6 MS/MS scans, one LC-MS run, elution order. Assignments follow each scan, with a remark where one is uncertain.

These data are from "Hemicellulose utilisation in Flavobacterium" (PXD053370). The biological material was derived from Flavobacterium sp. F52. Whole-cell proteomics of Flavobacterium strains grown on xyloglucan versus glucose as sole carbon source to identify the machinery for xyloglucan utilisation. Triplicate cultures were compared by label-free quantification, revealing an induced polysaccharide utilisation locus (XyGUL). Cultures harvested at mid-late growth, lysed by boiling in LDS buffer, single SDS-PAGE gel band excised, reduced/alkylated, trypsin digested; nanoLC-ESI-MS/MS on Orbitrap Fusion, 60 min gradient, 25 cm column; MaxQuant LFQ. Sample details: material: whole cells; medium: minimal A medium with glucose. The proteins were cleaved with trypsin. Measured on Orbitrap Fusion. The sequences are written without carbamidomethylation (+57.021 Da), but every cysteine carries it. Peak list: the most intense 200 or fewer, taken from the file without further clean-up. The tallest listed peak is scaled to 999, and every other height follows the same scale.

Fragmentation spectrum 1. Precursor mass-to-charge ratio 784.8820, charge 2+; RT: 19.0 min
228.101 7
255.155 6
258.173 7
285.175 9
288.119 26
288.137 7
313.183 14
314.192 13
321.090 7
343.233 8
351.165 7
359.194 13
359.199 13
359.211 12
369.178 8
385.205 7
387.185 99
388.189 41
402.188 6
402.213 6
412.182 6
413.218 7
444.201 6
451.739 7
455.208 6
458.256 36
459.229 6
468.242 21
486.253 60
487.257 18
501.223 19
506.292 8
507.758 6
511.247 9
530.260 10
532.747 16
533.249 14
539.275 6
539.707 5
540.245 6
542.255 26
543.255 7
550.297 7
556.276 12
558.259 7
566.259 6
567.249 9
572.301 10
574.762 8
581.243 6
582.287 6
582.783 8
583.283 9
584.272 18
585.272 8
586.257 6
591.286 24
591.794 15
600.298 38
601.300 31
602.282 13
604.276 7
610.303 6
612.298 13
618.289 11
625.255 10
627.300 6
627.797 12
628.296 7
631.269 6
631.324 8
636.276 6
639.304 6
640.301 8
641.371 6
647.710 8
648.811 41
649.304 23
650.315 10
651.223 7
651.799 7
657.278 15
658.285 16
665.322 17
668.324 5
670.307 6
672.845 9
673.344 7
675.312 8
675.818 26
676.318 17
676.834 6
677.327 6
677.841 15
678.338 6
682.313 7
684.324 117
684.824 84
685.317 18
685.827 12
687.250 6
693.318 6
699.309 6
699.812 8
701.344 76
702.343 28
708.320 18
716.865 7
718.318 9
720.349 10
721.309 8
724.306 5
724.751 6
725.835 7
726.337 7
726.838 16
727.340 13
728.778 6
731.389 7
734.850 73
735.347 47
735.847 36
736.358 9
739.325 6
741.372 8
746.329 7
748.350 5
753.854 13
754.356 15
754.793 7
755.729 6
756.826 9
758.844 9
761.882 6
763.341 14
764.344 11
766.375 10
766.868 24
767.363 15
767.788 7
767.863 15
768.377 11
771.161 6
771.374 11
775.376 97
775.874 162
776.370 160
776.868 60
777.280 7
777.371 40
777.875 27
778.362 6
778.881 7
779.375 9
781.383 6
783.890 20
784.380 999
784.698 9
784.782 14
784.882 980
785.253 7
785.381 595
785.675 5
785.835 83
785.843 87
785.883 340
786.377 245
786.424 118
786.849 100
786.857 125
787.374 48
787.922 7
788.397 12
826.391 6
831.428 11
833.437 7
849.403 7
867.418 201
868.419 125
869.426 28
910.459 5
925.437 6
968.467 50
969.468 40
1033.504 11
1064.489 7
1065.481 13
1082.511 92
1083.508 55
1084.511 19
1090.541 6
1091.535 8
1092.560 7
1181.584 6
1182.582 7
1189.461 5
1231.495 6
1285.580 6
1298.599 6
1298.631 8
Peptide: VTADVNTPLDEEHK as its M+1 isotope
Estimated confidence: very strong, 99%
Ion assignments: 288.119 -> int TAD, 359.194 -> a4, 369.178 -> b4-H2O, 387.185 -> b4, 388.189 -> b4 iso1, 413.218 -> y3, 458.256 -> a5, 468.242 -> b5-H2O, 486.253 -> b5, 487.257 -> b5 iso1, 532.747 -> y9-H2O(2+), 533.249 -> y9-H2O(2+) iso1, 542.255 -> y4, 543.255 -> y4 iso1, 572.301 -> a6, 582.287 -> b6-H2O, 582.783 -> y10-NH3(2+), 583.283 -> y10-NH3(2+) iso1, 591.286 -> y10(2+), 591.794 -> y10(2+) iso1, 600.298 -> b6, 601.300 -> b6 iso1, 640.301 -> y11-NH3(2+), 648.811 -> y11(2+), 657.278 -> y5, 658.285 -> y5 iso1, 675.312 -> y12-H2O(2+), 675.818 -> y12-NH3(2+), 676.318 -> y12-NH3(2+) iso1, 684.324 -> y12(2+), 684.824 -> y12(2+) iso1, 701.344 -> b7, 702.343 -> b7 iso1, 721.309 -> int PLDEEH, 725.835 -> y13-H2O(2+), 726.337 -> y13-NH3(2+), 726.838 -> y13-NH3(2+) iso1, 727.340 -> y13-NH3(2+) iso2, 734.850 -> y13(2+), 735.347 -> y13(2+) iso1, 735.847 -> y13(2+) iso2, 775.376 -> p-H2O(2+), 775.874 -> p-NH3(2+), 776.370 -> p-NH3(2+) iso1, 776.868 -> p-NH3(2+) iso2, 777.371 -> p-NH3(2+) iso3, 781.383 -> b8-NH3, 784.380 -> p(2+), 784.882 -> p(2+) iso1, 785.381 -> p(2+) iso2, 849.403 -> y7-H2O, 867.418 -> y7, 868.419 -> y7 iso1, 869.426 -> y7 iso2, 968.467 -> y8, 969.468 -> y8 iso1, 1064.489 -> y9-H2O, 1065.481 -> y9-NH3, 1082.511 -> y9, 1083.508 -> y9 iso1, 1084.511 -> y9 iso2, 1181.584 -> y10, 1182.582 -> y10 iso1

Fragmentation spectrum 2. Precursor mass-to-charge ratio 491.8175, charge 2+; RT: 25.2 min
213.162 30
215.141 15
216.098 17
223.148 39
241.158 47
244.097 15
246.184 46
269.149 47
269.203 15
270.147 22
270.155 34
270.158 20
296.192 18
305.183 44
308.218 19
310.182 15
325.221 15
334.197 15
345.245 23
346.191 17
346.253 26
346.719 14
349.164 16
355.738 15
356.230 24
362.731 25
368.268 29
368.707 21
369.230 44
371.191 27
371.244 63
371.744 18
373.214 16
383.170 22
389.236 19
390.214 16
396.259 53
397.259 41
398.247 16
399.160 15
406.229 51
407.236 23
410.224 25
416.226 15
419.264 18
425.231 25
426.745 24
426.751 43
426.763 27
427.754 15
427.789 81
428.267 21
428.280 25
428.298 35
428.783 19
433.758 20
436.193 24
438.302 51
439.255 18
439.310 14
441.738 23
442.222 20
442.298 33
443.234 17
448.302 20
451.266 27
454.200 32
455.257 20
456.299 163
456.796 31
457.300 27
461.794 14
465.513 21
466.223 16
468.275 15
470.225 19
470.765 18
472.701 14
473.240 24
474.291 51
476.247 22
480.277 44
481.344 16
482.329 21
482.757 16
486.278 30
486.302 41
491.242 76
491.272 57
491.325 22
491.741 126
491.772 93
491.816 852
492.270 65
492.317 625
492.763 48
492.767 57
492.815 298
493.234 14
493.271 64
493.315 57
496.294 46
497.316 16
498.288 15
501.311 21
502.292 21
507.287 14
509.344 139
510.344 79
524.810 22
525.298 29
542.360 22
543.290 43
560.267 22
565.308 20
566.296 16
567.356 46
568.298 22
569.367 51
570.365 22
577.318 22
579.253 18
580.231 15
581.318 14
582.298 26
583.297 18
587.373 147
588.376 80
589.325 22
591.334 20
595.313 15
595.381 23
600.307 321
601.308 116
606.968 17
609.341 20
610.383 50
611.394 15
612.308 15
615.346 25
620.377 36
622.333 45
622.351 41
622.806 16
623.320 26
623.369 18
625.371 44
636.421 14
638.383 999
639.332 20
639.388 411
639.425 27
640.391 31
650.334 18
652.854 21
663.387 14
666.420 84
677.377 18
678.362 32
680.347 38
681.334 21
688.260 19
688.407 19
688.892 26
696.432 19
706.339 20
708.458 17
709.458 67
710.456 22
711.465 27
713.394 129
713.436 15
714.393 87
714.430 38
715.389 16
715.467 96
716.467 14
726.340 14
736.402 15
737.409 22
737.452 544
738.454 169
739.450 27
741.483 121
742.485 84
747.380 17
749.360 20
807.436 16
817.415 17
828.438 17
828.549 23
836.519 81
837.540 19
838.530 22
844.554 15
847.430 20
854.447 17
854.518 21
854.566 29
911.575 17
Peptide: no peptide assigned

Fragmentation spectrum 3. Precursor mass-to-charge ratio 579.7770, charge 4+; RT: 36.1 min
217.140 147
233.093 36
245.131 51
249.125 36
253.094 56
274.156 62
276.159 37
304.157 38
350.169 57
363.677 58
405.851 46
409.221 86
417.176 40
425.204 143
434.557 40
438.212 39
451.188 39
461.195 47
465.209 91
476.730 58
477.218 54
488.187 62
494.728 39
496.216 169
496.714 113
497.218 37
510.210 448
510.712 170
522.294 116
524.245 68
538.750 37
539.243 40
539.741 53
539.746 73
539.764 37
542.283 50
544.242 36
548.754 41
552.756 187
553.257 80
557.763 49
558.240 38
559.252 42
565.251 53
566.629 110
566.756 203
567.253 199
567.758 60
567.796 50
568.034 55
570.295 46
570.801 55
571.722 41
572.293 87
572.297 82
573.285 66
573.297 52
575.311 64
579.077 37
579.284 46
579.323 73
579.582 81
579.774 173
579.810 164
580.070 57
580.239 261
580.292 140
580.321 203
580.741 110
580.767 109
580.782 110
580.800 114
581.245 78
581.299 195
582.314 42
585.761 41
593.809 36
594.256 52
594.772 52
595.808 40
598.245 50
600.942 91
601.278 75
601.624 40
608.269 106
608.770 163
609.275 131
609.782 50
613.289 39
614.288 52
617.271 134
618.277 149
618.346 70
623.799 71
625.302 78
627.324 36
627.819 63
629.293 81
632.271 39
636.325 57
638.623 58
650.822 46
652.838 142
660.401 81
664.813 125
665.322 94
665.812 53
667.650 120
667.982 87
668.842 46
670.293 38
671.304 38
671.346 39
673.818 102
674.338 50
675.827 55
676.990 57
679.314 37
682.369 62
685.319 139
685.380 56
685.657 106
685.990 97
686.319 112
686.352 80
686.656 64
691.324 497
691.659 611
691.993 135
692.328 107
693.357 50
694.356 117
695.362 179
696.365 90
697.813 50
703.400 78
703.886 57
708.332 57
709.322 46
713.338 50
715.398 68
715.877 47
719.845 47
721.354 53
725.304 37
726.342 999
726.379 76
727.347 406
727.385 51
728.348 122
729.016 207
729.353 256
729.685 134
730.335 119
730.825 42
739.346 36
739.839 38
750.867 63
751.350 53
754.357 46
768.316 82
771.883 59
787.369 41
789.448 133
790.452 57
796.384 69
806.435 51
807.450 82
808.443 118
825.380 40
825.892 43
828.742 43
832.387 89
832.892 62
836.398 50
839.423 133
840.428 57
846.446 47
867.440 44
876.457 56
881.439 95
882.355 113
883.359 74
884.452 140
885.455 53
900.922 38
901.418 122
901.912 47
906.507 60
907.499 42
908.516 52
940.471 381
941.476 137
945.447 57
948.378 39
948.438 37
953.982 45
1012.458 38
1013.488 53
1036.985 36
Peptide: MIASLHDEN(deam)NHITIPGFYDK
Estimated confidence: moderate, 75%
Lower-ranked matches: MIASLHDENN(deam)HITIPGFYDK - very weak, 20%
Ion assignments (first sequence): 217.140 -> a2, 245.131 -> b2, 363.677 -> y6(2+), 409.221 -> int ASLH, 425.204 -> y3, 465.209 -> int PGFY, 579.774 -> p(4+), 580.239 -> int PGFYD, 595.808 -> y10(2+), 600.942 -> y15(3+), 601.278 -> y15(3+) iso1, 629.293 -> y5, 632.271 -> b11(2+), 652.838 -> y11(2+), 667.650 -> y17(3+), 667.982 -> y17(3+) iso1, 691.324 -> y18(3+), 691.659 -> y18(3+) iso1, 691.993 -> y18(3+) iso2, 692.328 -> y18(3+) iso3, 708.332 -> y6-H2O, 709.322 -> y6-NH3, 726.342 -> y6, 727.347 -> y6 iso1, 728.348 -> y6 iso2, 729.016 -> y19(3+), 729.353 -> y19(3+) iso1, 729.685 -> y19(3+) iso2, 730.335 -> b13-H2O(2+), 730.825 -> b13-NH3(2+), 739.346 -> b13(2+), 787.369 -> b14-NH3(2+), 832.387 -> y14(2+), 832.892 -> y14(2+) iso1, 839.423 -> y7, 840.428 -> y7 iso1, 900.922 -> y15(2+), 940.471 -> y8, 941.476 -> y8 iso1, 948.438 -> y16-H2O(2+), 1012.458 -> b9

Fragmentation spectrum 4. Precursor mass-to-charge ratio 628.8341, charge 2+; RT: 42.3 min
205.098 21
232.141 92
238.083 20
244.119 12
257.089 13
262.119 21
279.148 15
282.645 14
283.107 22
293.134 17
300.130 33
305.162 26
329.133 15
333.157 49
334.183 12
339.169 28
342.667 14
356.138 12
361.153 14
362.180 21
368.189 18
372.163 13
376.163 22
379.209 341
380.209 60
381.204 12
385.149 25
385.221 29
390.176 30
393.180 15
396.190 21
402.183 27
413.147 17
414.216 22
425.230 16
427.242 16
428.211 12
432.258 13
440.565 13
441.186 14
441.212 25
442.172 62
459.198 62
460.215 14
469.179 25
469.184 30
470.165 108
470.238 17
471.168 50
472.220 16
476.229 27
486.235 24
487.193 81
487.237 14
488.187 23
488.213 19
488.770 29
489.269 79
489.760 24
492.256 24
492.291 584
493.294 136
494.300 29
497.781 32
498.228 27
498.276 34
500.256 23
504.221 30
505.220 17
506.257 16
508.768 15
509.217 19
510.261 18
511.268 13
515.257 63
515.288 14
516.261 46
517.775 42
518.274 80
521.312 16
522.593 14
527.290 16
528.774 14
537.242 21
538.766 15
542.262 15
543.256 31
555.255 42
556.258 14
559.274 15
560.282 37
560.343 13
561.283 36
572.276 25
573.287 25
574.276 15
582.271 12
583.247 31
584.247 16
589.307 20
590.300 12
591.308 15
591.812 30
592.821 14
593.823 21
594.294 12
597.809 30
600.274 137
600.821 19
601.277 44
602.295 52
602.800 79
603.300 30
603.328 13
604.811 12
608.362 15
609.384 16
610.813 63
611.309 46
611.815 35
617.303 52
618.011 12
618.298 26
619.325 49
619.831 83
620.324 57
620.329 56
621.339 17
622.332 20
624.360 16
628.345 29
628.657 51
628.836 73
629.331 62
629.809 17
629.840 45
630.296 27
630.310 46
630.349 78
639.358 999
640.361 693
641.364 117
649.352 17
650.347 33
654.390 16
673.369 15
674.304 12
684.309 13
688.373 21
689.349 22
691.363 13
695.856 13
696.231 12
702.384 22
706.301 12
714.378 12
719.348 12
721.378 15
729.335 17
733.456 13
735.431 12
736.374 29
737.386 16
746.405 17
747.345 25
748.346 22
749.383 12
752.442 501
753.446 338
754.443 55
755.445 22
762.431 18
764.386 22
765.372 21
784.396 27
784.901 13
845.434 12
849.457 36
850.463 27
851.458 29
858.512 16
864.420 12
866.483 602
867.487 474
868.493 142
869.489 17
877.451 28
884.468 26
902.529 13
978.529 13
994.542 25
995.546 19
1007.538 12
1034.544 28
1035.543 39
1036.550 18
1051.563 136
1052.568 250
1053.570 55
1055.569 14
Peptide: GFGQNLFLFGR as its M+1 isotope
Estimated confidence: very strong, 99%
Ion assignments: 205.098 -> b2, 232.141 -> y2, 262.119 -> b3, 300.130 -> int GQN, 333.157 -> int FGQ, 362.180 -> y3-NH3, 372.163 -> b4-H2O, 379.209 -> y3, 380.209 -> y3 iso1, 390.176 -> b4, 425.230 -> y7-NH3(2+), 487.193 -> b5-NH3, 489.269 -> y8-NH3(2+), 492.291 -> y4, 493.294 -> y4 iso1, 494.300 -> y4 iso2, 497.781 -> y8(2+), 504.221 -> b5, 505.220 -> b5 iso1, 517.775 -> y9-NH3(2+), 518.274 -> y9-NH3(2+) iso1, 521.312 -> int LFLF, 589.307 -> a6, 591.308 -> y10-NH3(2+), 591.812 -> y10-NH3(2+) iso1, 600.274 -> b6-NH3, 601.277 -> b6-NH3 iso1, 617.303 -> b6, 619.325 -> p-H2O(2+), 619.831 -> p-NH3(2+), 620.329 -> p-NH3(2+) iso1, 622.332 -> y5-NH3, 639.358 -> y5, 640.361 -> y5 iso1, 641.364 -> y5 iso2, 735.431 -> y6-NH3, 736.374 -> a7, 747.345 -> b7-NH3, 748.346 -> b7-NH3 iso1, 752.442 -> y6, 753.446 -> y6 iso1, 754.443 -> y6 iso2, 755.445 -> y6 iso3, 764.386 -> b7, 849.457 -> y7-NH3, 850.463 -> y7-NH3 iso1, 866.483 -> y7, 867.487 -> y7 iso1, 868.493 -> y7 iso2, 869.489 -> y7 iso3, 877.451 -> b8, 994.542 -> y8, 995.546 -> y8 iso1, 1034.544 -> y9-NH3, 1035.543 -> y9-NH3 iso1, 1036.550 -> y9-NH3 iso2, 1051.563 -> y9, 1052.568 -> y9 iso1, 1053.570 -> y9 iso2

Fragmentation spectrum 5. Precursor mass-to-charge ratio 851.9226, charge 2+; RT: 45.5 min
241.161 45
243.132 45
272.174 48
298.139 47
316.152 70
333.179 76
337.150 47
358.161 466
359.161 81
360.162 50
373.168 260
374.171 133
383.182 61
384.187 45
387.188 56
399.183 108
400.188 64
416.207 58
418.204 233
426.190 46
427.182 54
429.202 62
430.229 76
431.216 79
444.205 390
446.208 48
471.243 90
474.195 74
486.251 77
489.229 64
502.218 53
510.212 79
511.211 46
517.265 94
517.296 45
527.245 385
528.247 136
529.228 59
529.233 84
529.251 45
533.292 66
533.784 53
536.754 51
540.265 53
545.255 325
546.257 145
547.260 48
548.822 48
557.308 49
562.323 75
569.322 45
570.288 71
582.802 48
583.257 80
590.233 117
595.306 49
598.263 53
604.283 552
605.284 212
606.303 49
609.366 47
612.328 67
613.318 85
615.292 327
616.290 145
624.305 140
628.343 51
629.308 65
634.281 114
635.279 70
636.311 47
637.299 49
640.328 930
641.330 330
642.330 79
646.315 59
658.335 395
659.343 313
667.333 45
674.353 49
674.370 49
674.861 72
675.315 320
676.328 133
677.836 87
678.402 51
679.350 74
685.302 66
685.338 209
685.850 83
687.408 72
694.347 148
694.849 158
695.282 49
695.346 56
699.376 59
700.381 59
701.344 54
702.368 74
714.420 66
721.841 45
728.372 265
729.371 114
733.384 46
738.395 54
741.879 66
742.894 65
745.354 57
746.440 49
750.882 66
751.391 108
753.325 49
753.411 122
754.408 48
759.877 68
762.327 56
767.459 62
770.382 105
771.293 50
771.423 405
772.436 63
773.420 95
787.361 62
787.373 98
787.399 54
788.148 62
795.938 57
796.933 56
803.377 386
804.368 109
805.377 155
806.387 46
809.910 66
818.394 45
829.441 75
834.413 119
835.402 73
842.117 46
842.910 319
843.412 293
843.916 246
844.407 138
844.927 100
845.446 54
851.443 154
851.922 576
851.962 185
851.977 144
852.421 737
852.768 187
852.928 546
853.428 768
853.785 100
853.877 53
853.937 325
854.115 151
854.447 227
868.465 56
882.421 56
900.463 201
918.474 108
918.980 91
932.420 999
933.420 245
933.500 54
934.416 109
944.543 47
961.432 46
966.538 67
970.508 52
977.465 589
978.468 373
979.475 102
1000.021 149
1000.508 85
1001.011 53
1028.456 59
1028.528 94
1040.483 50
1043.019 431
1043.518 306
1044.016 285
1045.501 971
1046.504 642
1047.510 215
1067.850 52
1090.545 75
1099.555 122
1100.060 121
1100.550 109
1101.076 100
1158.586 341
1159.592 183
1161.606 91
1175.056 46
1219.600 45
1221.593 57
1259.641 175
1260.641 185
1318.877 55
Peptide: N(deam)SLQTIIEQAWENR
Estimated confidence: very strong, 99%
Ion assignments: 243.132 -> int IE, 298.139 -> b3-H2O, 316.152 -> b3, 418.204 -> y3, 426.190 -> b4-H2O, 427.182 -> b4-NH3, 430.229 -> int SLQT, 444.205 -> b4, 527.245 -> b5-H2O, 528.247 -> b5-H2O iso1, 529.251 -> b5-H2O iso2, 545.255 -> b5, 546.257 -> b5 iso1, 547.260 -> b5 iso2, 604.283 -> y4, 605.284 -> y4 iso1, 640.328 -> b6-H2O, 641.330 -> b6-H2O iso1, 642.330 -> b6-H2O iso2, 658.335 -> b6, 659.343 -> b6 iso1, 675.315 -> y5, 685.338 -> y11-H2O(2+), 694.347 -> y11(2+), 694.849 -> y11(2+) iso1, 695.346 -> y11(2+) iso2, 741.879 -> y12-H2O(2+), 750.882 -> y12(2+), 751.391 -> y12(2+) iso1, 753.411 -> b7-H2O, 754.408 -> b7-H2O iso1, 771.423 -> b7, 803.377 -> y6, 842.910 -> p-H2O(2+), 843.412 -> p-H2O(2+) iso1, 843.916 -> p-H2O(2+) iso2, 851.922 -> p(2+), 852.421 -> p(2+) iso1, 852.928 -> p(2+) iso2, 853.428 -> p(2+) iso3, 900.463 -> b8, 932.420 -> y7, 933.420 -> y7 iso1, 934.416 -> y7 iso2, 1028.528 -> b9, 1045.501 -> y8, 1046.504 -> y8 iso1, 1047.510 -> y8 iso2, 1099.555 -> b10, 1100.550 -> b10 iso1, 1158.586 -> y9, 1159.592 -> y9 iso1, 1259.641 -> y10, 1260.641 -> y10 iso1

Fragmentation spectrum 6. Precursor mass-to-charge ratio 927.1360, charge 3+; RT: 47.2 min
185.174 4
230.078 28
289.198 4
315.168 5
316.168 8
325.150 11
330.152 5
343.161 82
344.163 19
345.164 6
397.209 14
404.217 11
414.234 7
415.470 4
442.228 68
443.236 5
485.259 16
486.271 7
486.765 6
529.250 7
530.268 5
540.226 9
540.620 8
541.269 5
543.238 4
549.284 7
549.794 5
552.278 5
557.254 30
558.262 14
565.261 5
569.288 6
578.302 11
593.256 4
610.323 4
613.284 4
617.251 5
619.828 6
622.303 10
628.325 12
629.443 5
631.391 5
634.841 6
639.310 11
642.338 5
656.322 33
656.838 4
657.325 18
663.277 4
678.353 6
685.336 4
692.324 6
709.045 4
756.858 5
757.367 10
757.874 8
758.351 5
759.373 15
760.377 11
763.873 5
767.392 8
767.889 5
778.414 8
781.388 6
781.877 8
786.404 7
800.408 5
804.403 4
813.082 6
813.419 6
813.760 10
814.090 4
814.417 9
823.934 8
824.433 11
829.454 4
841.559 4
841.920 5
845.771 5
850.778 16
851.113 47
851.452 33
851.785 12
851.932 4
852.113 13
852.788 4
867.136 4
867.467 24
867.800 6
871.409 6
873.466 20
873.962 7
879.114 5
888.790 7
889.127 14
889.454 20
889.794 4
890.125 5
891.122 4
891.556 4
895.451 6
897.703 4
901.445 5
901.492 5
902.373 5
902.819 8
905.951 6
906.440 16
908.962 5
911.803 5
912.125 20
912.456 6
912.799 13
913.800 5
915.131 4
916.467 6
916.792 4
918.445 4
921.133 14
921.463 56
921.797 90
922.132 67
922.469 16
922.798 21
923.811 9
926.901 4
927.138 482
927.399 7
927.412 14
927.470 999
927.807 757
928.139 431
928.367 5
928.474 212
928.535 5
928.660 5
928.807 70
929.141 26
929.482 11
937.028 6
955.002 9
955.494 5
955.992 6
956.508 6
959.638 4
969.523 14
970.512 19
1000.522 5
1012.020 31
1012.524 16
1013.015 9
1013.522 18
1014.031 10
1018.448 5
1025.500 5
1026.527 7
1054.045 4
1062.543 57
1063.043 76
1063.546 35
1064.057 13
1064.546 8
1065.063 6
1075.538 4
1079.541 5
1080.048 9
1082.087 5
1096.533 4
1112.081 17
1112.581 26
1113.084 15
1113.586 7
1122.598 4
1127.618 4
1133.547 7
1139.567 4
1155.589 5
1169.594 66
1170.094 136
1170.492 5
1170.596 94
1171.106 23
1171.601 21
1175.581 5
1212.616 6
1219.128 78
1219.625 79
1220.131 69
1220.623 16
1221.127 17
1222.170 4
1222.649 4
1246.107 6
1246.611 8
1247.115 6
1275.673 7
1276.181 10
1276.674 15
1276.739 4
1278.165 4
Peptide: N(deam)NIVDVTNYVLHELGQPLHAFDAAK
Estimated confidence: weak, 50%
Lower-ranked matches: NN(deam)IVDVTNYVLHELGQPLHAFDAAK - weak, 45%
Ion assignments (first sequence): 230.078 -> b2, 315.168 -> a3, 325.150 -> b3-H2O, 343.161 -> b3, 344.163 -> b3 iso1, 345.164 -> b3 iso2, 404.217 -> y4, 414.234 -> a4, 442.228 -> b4, 443.236 -> b4 iso1, 485.259 -> y9(2+), 540.226 -> b5-NH3, 549.284 -> y10(2+), 557.254 -> b5, 558.262 -> b5 iso1, 569.288 -> y11-NH3(2+), 628.325 -> a6, 656.322 -> b6, 657.325 -> b6 iso1, 756.858 -> b13(2+), 757.367 -> b7, 759.373 -> y7, 760.377 -> y7 iso1, 767.392 -> y14(2+), 767.889 -> y14(2+) iso1, 804.403 -> b14-H2O(2+), 813.082 -> y22(3+), 813.419 -> y22(3+) iso1, 813.760 -> y22(3+) iso2, 814.090 -> y22(3+) iso3, 823.934 -> y15(2+), 824.433 -> y15(2+) iso1, 841.920 -> b15(2+), 850.778 -> y23(3+), 871.409 -> b8, 873.466 -> y16(2+), 873.962 -> y16(2+) iso1, 888.790 -> y24(3+), 889.127 -> y24(3+) iso1, 889.454 -> y24(3+) iso2, 889.794 -> y24(3+) iso3, 905.951 -> b16(2+), 921.133 -> p-H2O(3+), 921.463 -> p-NH3(3+), 921.797 -> p-NH3(3+) iso1, 922.132 -> p-NH3(3+) iso2, 922.469 -> p-NH3(3+) iso3, 927.138 -> p(3+), 927.470 -> p(3+) iso1, 927.807 -> p(3+) iso2, 928.139 -> p(3+) iso3, 955.002 -> y17(2+), 969.523 -> y9, 1012.020 -> y18(2+), 1012.524 -> y18(2+) iso1, 1054.045 -> y19-NH3(2+), 1062.543 -> y19(2+), 1063.043 -> y19(2+) iso1, 1063.546 -> y19(2+) iso2, 1064.057 -> y19(2+) iso3, 1079.541 -> b19(2+), 1080.048 -> b19(2+) iso1, 1112.081 -> y20(2+), 1112.581 -> y20(2+) iso1, 1113.084 -> y20(2+) iso2, 1113.586 -> y20(2+) iso3, 1133.547 -> b10, 1169.594 -> y21(2+), 1170.094 -> y21(2+) iso1, 1170.596 -> y21(2+) iso2, 1171.106 -> y21(2+) iso3, 1219.128 -> y22(2+), 1219.625 -> y22(2+) iso1, 1220.131 -> y22(2+) iso2, 1220.623 -> y22(2+) iso3, 1246.107 -> b22(2+), 1246.611 -> b22(2+) iso1, 1247.115 -> b22(2+) iso2, 1275.673 -> y23(2+), 1276.181 -> y23(2+) iso1, 1276.674 -> y23(2+) iso2